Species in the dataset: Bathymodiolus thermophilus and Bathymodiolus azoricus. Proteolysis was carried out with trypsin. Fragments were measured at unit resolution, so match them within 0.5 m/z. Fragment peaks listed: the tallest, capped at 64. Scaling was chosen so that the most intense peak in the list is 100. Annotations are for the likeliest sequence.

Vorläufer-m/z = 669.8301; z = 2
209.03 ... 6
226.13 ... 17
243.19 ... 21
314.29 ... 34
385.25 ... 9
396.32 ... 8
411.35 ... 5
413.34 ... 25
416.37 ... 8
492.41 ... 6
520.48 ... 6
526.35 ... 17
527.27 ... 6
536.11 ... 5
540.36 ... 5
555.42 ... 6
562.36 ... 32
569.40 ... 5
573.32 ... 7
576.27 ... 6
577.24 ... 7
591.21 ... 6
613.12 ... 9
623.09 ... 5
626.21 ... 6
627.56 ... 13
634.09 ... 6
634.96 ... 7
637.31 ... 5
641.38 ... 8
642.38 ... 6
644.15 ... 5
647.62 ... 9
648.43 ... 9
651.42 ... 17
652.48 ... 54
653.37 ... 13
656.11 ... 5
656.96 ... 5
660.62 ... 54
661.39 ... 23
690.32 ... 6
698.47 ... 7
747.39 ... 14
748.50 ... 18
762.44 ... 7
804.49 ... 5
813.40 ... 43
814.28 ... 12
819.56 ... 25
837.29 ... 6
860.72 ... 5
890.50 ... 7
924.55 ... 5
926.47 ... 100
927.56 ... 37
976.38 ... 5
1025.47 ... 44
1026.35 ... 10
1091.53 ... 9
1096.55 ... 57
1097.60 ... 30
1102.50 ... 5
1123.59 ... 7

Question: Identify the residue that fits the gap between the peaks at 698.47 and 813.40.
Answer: Gap of 114.93 observed, consistent with residue mass 115.03 for aspartate (D).

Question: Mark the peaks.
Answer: 226.13 is b2-NH3, 243.19 is b2, 314.29 is b3, 385.25 is a4, 396.32 is b4-NH3, 411.35 is y3, 413.34 is b4, 526.35 is b5, 527.27 is b5 isotope, 569.40 is y5, 613.12 is y11²⁺, 641.38 is b6, 660.62 is prec-H2O²⁺, 698.47 is y6, 813.40 is y7, 814.28 is y7 isotope, 926.47 is y8, 927.56 is y8 isotope, 1025.47 is y9, 1026.35 is y9 isotope, 1091.53 is b10, 1096.55 is y10, 1097.60 is y10 isotope

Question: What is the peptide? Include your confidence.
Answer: {"NQAVIDETGYTK": 0.99}

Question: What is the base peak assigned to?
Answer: m/z 926.47 represents y8, namely the last 8 residues (IDETGYTK), charge 1+.

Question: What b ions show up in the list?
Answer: b2, b3, b4, b5, b6 and b10.

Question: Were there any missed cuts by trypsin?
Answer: Zero missed sites.

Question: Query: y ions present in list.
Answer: y3, y5, y6, y7, y8, y9, y10 and y11.